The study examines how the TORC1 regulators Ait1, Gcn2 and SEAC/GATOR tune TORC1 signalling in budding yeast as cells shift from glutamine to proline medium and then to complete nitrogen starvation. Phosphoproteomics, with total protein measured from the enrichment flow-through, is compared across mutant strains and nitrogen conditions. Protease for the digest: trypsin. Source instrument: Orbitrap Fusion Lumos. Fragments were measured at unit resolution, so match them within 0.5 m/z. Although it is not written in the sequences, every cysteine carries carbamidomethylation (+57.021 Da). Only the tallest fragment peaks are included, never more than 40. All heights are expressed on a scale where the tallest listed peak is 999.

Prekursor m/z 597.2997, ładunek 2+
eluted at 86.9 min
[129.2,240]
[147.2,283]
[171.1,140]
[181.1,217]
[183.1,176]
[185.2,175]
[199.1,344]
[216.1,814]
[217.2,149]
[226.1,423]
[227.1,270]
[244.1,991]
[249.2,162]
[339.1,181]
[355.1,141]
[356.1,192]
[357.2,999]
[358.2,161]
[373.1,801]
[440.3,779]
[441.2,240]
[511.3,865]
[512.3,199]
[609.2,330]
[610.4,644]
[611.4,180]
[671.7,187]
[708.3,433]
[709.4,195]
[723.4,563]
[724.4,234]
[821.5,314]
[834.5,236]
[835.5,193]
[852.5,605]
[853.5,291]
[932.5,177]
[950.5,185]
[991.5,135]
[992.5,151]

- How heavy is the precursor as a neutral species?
  Computed: 1192.585 Da. Method: (m/z − 1.00728) × 2.

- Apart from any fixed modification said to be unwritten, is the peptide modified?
  Yes: phosphorylation on T7.

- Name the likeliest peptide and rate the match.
  * NEEIVAT[+79.9663]PIK - 99%

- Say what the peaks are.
  129.2 y1-H2O, 147.2 y1, 216.1 a2, 226.1 b2-H2O, 244.1 b2, 355.1 b3-H2O, 356.1 b3-NH3, 357.2 y3, 358.2 y3 13C, 373.1 b3, 440.3 y4-H3PO4, 441.2 y4-H3PO4 13C, 511.3 y5-H3PO4, 512.3 y5-H3PO4 13C, 609.2 y5, 610.4 y6-H3PO4, 611.4 y6-H3PO4 13C, 708.3 y6, 709.4 y6 13C, 723.4 y7-H3PO4, 724.4 y7-H3PO4 13C, 821.5 y7, 852.5 y8-H3PO4, 853.5 y8-H3PO4 13C, 932.5 y8-H2O, 950.5 y8

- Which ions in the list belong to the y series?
  y1, y3, y5, y6, y7 and y8.

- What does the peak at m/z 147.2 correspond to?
  You are looking at y1 at m/z 147.2, which corresponds to the last residue (K), charge 1+.